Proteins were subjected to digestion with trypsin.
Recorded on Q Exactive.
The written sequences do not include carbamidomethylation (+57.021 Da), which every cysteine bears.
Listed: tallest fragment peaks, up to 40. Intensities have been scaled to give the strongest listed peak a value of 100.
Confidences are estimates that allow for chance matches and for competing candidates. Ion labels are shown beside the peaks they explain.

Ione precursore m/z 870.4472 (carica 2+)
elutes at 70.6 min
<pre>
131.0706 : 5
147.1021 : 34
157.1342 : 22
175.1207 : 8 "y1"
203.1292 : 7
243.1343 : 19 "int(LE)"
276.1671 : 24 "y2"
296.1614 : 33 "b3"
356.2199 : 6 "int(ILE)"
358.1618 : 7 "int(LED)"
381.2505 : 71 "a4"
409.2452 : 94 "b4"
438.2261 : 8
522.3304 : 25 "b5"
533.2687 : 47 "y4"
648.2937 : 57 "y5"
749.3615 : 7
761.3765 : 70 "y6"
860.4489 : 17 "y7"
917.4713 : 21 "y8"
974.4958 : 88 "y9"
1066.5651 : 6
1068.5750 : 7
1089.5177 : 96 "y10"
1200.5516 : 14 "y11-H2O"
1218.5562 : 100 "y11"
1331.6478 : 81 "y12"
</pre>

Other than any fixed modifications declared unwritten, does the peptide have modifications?
Yes (cyclisation to pyroglutamate on the N-terminus).

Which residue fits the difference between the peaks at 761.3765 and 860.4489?
The residue matching the gap of 99.0724 is valine (V), residue mass 99.0684.

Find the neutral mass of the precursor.
Applying (m/z − 1.00728) × 2 yields 1738.880 Da.

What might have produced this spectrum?
(-17.03)-QIAILEDGGVIDQETR
Estimated probability: 0.99

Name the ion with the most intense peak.
m/z 1218.5562 is identified as y11, representing the last 11 residues (EDGGVIDQETR), charge 1+.